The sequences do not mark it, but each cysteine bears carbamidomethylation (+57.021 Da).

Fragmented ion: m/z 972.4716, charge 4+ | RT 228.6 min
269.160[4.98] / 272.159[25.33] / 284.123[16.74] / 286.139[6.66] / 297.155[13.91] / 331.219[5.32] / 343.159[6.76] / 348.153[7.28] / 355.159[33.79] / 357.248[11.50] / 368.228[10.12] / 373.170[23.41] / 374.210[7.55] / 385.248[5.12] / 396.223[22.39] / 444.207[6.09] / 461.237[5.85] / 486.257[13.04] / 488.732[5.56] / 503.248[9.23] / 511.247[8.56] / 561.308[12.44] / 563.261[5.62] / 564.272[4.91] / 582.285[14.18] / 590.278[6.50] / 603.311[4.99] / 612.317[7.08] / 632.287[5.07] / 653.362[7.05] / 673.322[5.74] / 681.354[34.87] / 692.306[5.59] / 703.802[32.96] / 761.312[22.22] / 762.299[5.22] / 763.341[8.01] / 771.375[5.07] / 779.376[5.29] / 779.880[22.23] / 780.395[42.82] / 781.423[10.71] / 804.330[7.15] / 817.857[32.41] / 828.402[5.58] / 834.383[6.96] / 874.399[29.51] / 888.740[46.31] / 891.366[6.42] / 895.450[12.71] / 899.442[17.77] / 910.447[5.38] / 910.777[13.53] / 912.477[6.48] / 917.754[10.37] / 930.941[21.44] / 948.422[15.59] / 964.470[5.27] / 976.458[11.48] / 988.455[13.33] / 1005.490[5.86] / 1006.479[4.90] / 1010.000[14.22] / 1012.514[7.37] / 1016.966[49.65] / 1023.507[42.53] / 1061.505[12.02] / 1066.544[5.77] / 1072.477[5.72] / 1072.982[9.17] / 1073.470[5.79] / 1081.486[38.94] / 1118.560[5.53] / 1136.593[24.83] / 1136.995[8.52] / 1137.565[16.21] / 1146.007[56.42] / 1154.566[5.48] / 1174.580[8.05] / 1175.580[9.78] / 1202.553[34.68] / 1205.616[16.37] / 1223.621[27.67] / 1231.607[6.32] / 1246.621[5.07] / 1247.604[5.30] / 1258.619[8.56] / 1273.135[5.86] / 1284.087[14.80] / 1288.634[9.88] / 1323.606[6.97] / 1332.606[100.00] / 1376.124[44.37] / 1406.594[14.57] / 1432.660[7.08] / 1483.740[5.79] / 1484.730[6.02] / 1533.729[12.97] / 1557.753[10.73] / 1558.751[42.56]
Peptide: AGPAVDAVVDQISPYLEEGDLLIDGGNSDYHDTERR (prob. 90%)
Modifications: none | Molecular formula: C166H256N46O62 | Calculated mass: 3885.8293 Da | Precursor mass error: +7.2 ppm | Neutral mass: 3885.857 Da
Peak assignments: a4+ at 269.160 | internal AVD at 286.139 | b4+ at 297.155 | y2+ at 331.219 | internal VDQ at 343.159 | internal SPY at 348.153 | a5+ at 368.228 | b5+ at 396.223 | internal DQIS at 444.207 | internal ISPY at 461.237 | y7++ at 488.732 | internal PYLE at 503.248 | b6+ at 511.247 | y4+ at 561.308 | b7-H2O+ at 564.272 | b7+ at 582.285 | internal PYLEE at 632.287 | a8+ at 653.362 | b8+ at 681.354 | y12++ at 703.802 | y13++ at 761.312 | y14++ at 817.857 | y15++ at 874.399 | y23+++ at 888.740 | b10+ at 895.450 | y24+++ at 917.754 | y16++ at 930.941 | y7+ at 976.458 | y17++ at 988.455 | b11-H2O+ at 1005.490 | b11-NH3+ at 1006.479 | y18++ at 1016.966 | b11+ at 1023.507 | y19-H2O++ at 1072.477 | y19-NH3++ at 1072.982 | y8-H2O+ at 1073.470 | y19++ at 1081.486 | b12+ at 1136.593 | y20-H2O++ at 1136.995 | y20++ at 1146.007 | y21++ at 1202.553 | b13-H2O+ at 1205.616 | b13+ at 1223.621 | y22++ at 1284.087 | y23-H2O++ at 1323.606 | y23++ at 1332.606 | y24++ at 1376.124 | y12+ at 1406.594 | y25++ at 1432.660 | b15+ at 1483.740 | b15+ M+1 at 1484.730

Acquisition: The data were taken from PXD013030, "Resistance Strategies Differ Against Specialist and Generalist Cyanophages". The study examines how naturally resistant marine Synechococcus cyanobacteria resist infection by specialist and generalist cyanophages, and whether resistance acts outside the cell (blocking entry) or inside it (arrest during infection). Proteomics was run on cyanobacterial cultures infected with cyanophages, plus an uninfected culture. The sample: organism: Synechococcus; treatment: cyanophage infection. Peptides were generated by digestion with trypsin. Peptides were fragmented with HCD and the spectra were recorded on Q Exactive.